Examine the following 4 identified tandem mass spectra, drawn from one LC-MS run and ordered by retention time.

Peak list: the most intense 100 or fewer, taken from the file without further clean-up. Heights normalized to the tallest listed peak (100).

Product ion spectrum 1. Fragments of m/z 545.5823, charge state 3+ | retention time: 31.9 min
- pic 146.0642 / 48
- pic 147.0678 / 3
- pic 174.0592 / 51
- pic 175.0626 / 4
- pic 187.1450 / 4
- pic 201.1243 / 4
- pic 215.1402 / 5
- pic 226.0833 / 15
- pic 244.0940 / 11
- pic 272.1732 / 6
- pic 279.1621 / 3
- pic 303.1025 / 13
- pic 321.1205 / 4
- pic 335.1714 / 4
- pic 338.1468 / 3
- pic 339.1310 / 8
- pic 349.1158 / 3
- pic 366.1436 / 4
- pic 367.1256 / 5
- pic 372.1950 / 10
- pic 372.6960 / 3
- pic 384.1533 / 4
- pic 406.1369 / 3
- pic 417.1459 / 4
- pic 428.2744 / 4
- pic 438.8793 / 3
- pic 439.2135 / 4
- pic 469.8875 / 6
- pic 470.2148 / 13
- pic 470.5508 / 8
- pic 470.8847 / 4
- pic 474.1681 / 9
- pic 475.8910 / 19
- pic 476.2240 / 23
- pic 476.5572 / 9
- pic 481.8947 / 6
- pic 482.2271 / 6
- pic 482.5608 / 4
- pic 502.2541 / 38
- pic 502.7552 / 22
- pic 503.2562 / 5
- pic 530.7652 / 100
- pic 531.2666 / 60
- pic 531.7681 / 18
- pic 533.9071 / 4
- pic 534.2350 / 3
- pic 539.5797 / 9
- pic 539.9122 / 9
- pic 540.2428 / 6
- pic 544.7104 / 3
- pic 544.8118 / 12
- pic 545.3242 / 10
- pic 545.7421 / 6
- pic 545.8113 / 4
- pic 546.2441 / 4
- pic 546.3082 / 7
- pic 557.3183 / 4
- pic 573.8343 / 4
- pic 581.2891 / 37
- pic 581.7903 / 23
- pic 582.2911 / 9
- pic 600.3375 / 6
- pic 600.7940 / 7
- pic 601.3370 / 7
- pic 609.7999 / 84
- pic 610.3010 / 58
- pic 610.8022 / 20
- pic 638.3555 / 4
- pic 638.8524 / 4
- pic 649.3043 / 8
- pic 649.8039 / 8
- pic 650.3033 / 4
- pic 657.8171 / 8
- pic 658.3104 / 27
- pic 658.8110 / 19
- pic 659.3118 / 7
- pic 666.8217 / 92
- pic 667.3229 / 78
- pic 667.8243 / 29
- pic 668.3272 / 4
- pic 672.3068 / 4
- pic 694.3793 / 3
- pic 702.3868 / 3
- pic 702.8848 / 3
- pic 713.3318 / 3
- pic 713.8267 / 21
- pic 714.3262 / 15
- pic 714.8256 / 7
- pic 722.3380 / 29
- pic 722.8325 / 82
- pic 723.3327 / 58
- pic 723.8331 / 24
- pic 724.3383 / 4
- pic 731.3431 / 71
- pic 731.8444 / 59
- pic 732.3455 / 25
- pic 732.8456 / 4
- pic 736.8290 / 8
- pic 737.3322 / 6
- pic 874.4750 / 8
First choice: [Acetyl]-MENGTGPYGEERPR
How sure: 99%
Competing matches: nothing close
Calculated mass: 1633.7155 Da; Explained intensity: 80%; Protein: tRNA (guanine(26)-N(2))-dimethyltransferase (TRMT1, Q9NXH9); Position in protein: 37-50; Neutral mass: 1633.725 Da
Interpreted peaks: a1+ = 146.0642; a1+ isotope = 147.0678; b1+ = 174.0592; b1+ isotope = 175.0626; internal EN-H2O = 226.0833; internal EN = 244.0940; y2+ = 272.1732; y4++ = 279.1621; b2+ = 303.1025; y5-NH3++ = 335.1714; y6++ = 372.1950; y6++ isotope = 372.6960; b3+ = 417.1459; y3+ = 428.2744; b4+ = 474.1681; y8++ = 502.2541; y8++ isotope = 502.7552; y8++ 2nd isotope = 503.2562; y9++ = 530.7652; y9++ isotope = 531.2666; y9++ 2nd isotope = 531.7681; prec-H2O+++ = 539.5797; prec-H2O+++ isotope = 539.9122; prec-H2O+++ 2nd isotope = 540.2428; y4+ = 557.3183; y10++ = 581.2891; y10++ isotope = 581.7903; y10++ 2nd isotope = 582.2911; y11-H2O++ = 600.7940; y11++ = 609.7999; y11++ isotope = 610.3010; y11++ 2nd isotope = 610.8022; y12-H2O++ = 657.8171; y12-NH3++ = 658.3104; y12-NH3++ isotope = 658.8110; y12-NH3++ 2nd isotope = 659.3118; y12++ = 666.8217; y12++ isotope = 667.3229; y12++ 2nd isotope = 667.8243; y12++ 3rd isotope = 668.3272; y13-H2O++ = 722.3380; y13-NH3++ = 722.8325; y13-NH3++ isotope = 723.3327; y13-NH3++ 2nd isotope = 723.8331; y13-NH3++ 3rd isotope = 724.3383; y13++ = 731.3431; y13++ isotope = 731.8444; y13++ 2nd isotope = 732.3455; y13++ 3rd isotope = 732.8456

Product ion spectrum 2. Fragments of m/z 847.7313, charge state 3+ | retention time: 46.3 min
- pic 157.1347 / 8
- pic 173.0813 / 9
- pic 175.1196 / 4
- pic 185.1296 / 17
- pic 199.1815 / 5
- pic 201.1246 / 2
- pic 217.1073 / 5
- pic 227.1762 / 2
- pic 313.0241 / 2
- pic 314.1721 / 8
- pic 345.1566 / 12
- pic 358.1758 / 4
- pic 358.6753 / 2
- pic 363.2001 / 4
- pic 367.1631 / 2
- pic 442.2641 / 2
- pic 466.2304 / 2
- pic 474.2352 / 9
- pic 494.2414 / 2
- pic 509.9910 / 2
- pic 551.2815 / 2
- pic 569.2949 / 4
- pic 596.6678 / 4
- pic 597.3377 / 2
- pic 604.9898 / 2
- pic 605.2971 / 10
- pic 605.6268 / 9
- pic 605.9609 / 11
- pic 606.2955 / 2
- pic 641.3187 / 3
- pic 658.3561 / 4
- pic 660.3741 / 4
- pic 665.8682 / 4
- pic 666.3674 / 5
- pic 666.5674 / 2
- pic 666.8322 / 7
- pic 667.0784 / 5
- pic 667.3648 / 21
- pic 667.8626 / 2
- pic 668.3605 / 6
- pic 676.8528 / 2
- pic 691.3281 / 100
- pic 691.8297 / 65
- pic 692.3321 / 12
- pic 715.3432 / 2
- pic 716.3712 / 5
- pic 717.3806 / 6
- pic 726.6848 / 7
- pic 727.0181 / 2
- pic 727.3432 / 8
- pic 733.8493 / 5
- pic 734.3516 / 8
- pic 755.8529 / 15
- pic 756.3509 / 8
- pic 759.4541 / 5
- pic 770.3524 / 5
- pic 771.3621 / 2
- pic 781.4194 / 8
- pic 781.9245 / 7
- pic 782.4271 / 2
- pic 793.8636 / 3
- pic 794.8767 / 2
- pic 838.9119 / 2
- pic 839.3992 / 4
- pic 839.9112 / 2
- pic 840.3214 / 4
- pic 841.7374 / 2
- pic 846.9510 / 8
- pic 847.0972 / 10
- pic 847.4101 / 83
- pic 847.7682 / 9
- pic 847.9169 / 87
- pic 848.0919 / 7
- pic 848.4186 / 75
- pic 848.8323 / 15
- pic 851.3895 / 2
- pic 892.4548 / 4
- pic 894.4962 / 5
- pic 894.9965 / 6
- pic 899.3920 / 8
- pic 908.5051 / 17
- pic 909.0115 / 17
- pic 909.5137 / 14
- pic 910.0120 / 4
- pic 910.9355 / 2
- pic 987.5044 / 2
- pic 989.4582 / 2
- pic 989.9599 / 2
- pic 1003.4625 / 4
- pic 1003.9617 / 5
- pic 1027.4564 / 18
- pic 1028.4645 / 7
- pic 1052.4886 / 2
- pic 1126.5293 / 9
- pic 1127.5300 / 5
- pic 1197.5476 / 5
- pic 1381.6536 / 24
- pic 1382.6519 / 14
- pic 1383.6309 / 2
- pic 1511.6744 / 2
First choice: LGC[Carbamidomethyl]C[Carbamidomethyl]ISRALEPSAVQEEFMTSR
How sure: 90%
Competing matches: nothing close
Calculated mass: 2540.1822 Da; Explained intensity: 36%; Protein: DNA polymerase subunit gamma-1 (POLG, P54098); Position in protein: 1075-1096; Neutral mass: 2540.172 Da
Interpreted peaks: internal AL-CO = 157.1347; y1+ = 175.1196; internal AL = 185.1296; internal IS = 201.1246; internal ALE = 314.1721; y3+ = 363.2001; y4+ = 494.2414; y5+ = 641.3187; y12++ = 691.3281; y12++ isotope = 691.8297; y12++ 2nd isotope = 692.3321; y13++ = 755.8529; y13++ isotope = 756.3509; y6+ = 770.3524; y6+ isotope = 771.3621; y15-H2O++ = 838.9119; y15-NH3++ = 839.3992; prec-H2O+++ = 841.7374; y7+ = 899.3920; y8+ = 1027.4564; y8+ isotope = 1028.4645; y9+ = 1126.5293; y9+ isotope = 1127.5300; y10+ = 1197.5476; y12+ = 1381.6536; y12+ isotope = 1382.6519

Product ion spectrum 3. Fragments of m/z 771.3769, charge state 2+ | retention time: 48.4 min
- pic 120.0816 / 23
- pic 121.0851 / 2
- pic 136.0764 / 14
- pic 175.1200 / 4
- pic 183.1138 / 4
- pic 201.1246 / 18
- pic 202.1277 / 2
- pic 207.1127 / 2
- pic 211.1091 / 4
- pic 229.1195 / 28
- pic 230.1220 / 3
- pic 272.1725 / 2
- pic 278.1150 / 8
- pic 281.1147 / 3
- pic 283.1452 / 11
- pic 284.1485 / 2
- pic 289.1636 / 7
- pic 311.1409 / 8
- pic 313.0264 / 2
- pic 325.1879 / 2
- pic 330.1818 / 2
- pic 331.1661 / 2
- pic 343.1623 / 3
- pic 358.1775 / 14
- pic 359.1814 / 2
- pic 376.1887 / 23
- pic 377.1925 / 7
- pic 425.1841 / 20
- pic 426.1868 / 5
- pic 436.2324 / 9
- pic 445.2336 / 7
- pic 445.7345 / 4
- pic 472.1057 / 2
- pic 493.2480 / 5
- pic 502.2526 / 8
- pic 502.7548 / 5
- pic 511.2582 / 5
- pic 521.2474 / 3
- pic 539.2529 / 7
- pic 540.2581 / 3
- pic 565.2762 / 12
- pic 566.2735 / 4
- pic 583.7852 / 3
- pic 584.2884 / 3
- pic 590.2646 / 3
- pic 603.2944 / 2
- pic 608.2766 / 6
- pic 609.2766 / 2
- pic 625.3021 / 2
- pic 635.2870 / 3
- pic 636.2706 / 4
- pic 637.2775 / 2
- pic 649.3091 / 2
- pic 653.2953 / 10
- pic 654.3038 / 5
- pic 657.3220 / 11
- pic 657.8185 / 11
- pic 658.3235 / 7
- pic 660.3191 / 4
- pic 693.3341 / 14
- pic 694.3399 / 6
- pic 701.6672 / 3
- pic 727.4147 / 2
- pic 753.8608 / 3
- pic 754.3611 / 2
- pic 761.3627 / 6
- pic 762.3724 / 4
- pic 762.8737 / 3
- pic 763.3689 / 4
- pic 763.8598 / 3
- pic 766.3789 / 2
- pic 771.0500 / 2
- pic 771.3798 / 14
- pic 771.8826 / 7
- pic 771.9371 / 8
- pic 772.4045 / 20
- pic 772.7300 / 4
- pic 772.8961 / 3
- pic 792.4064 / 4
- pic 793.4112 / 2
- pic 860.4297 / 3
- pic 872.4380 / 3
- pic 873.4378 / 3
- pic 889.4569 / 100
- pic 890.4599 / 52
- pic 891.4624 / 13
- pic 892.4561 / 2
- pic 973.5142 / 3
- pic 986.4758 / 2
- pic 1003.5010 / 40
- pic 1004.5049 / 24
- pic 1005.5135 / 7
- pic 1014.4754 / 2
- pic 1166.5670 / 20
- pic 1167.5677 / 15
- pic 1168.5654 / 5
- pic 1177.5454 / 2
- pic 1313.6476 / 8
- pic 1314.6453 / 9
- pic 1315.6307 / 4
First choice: EVFYNPVQEFNR
How sure: 99%
Competing matches: nothing close
Calculated mass: 1540.7310 Da; Explained intensity: 84%; Protein: tRNA (guanine(26)-N(2))-dimethyltransferase (TRMT1, Q9NXH9); Position in protein: 71-82; Neutral mass: 1540.739 Da
Interpreted peaks: imm. F = 120.0816; imm. F isotope = 121.0851; imm. Y = 136.0764; y1+ = 175.1200; a2+ = 201.1246; a2+ isotope = 202.1277; b2-H2O+ = 211.1091; b2+ = 229.1195; b2+ isotope = 230.1220; internal YN = 278.1150; internal FY-CO = 283.1452; internal FY-CO isotope = 284.1485; y2+ = 289.1636; internal FY = 311.1409; internal PVQ = 325.1879; b3-H2O+ = 358.1775; b3-H2O+ isotope = 359.1814; b3+ = 376.1887; b3+ isotope = 377.1925; internal FYN = 425.1841; internal FYN isotope = 426.1868; y3+ = 436.2324; y7++ = 445.2336; y7++ isotope = 445.7345; y8-H2O++ = 493.2480; y8++ = 502.2526; y8++ isotope = 502.7548; a4+ = 511.2582; b4-H2O+ = 521.2474; b4+ = 539.2529; b4+ isotope = 540.2581; y4+ = 565.2762; y9++ = 583.7852; y9++ isotope = 584.2884; a5+ = 625.3021; b5-H2O+ = 635.2870; b5-NH3+ = 636.2706; b5-NH3+ isotope = 637.2775; b5+ = 653.2953; b5+ isotope = 654.3038; y10++ = 657.3220; y10++ isotope = 657.8185; y10++ 2nd isotope = 658.3235; y5+ = 693.3341; y5+ isotope = 694.3399; prec++ = 771.3798; prec++ isotope = 771.8826; y6+ = 792.4064; y6+ isotope = 793.4112; y7-NH3+ = 872.4380; y7-NH3+ isotope = 873.4378; y7+ = 889.4569; y7+ isotope = 890.4599; y7+ 2nd isotope = 891.4624; y8-NH3+ = 986.4758; y8+ = 1003.5010; y8+ isotope = 1004.5049; y8+ 2nd isotope = 1005.5135; y9+ = 1166.5670; y9+ isotope = 1167.5677; y9+ 2nd isotope = 1168.5654; y10+ = 1313.6476; y10+ isotope = 1314.6453

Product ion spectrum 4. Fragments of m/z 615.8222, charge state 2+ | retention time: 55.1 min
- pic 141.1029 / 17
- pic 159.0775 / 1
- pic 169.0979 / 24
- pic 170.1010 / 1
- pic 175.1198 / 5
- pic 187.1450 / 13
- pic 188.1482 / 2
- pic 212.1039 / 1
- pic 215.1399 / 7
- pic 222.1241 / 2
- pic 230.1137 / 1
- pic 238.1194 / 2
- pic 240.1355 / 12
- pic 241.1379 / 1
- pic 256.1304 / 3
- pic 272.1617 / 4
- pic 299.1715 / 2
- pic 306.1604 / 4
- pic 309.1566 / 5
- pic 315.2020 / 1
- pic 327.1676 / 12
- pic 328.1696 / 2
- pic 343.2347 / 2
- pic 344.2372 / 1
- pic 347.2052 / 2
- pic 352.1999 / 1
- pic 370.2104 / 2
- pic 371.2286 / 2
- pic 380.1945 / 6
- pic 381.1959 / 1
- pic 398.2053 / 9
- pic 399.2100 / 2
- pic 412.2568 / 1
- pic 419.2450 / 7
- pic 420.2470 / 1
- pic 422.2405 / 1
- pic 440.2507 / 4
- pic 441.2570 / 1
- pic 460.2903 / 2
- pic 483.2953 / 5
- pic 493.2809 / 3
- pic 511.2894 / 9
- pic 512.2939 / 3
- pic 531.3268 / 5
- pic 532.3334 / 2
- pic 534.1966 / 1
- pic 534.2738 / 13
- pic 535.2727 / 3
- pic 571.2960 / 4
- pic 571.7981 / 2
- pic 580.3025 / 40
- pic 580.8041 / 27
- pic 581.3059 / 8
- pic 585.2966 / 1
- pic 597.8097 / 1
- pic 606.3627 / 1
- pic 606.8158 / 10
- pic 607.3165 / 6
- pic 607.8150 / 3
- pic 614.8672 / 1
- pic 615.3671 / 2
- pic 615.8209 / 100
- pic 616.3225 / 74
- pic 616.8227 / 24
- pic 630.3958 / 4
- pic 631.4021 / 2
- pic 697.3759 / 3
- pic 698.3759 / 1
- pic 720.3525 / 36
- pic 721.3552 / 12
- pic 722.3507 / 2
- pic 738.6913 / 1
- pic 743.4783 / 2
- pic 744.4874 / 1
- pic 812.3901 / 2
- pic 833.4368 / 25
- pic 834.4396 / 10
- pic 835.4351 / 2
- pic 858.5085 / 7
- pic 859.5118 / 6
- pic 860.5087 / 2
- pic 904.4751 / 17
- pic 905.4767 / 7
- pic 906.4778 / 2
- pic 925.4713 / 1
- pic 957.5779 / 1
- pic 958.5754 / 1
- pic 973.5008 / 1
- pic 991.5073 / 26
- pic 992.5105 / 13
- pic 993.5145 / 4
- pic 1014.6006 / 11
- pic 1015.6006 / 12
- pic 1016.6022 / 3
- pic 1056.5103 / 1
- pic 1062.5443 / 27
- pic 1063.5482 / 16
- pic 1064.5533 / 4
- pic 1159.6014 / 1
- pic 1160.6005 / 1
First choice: APASALWDIMR
How sure: 99%
Competing matches: nothing close
Calculated mass: 1229.6227 Da; Explained intensity: 87%; Protein: tRNA (guanine(26)-N(2))-dimethyltransferase (TRMT1, Q9NXH9); Position in protein: 490-500; Neutral mass: 1229.630 Da
Interpreted peaks: a2+ = 141.1029; internal AS = 159.0775; b2+ = 169.0979; b2+ isotope = 170.1010; y1+ = 175.1198; internal ASA-H2O = 212.1039; b3-H2O+ = 222.1241; internal ASA = 230.1137; internal PAS-H2O = 238.1194; b3+ = 240.1355; b3+ isotope = 241.1379; internal PAS = 256.1304; internal SAL = 272.1617; a4+ = 299.1715; y2+ = 306.1604; b4-H2O+ = 309.1566; b4+ = 327.1676; b4+ isotope = 328.1696; a5+ = 370.2104; b5-H2O+ = 380.1945; b5-H2O+ isotope = 381.1959; b5+ = 398.2053; b5+ isotope = 399.2100; y3+ = 419.2450; y3+ isotope = 420.2470; internal PASAL = 440.2507; internal PASAL isotope = 441.2570; a6+ = 483.2953; b6-H2O+ = 493.2809; b6+ = 511.2894; b6+ isotope = 512.2939; y4+ = 534.2738; y4+ isotope = 535.2727; y10-H2O++ = 571.2960; y10-H2O++ isotope = 571.7981; y10++ = 580.3025; y10++ isotope = 580.8041; y10++ 2nd isotope = 581.3059; prec-H2O++ = 606.8158; prec-H2O++ isotope = 607.3165; prec-H2O++ 2nd isotope = 607.8150; prec++ = 615.8209; prec++ isotope = 616.3225; prec++ 2nd isotope = 616.8227; b7+ = 697.3759; b7+ isotope = 698.3759; y5+ = 720.3525; y5+ isotope = 721.3552; b8+ = 812.3901; y6+ = 833.4368; y6+ isotope = 834.4396; y7+ = 904.4751; y7+ isotope = 905.4767; y7+ 2nd isotope = 906.4778; y8-H2O+ = 973.5008; y8+ = 991.5073; y8+ isotope = 992.5105; y8+ 2nd isotope = 993.5145; y9+ = 1062.5443; y9+ isotope = 1063.5482; y9+ 2nd isotope = 1064.5533; y10+ = 1159.6014; y10+ isotope = 1160.6005

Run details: The sample was sourced from Homo sapiens. The fragmentation method was HCD.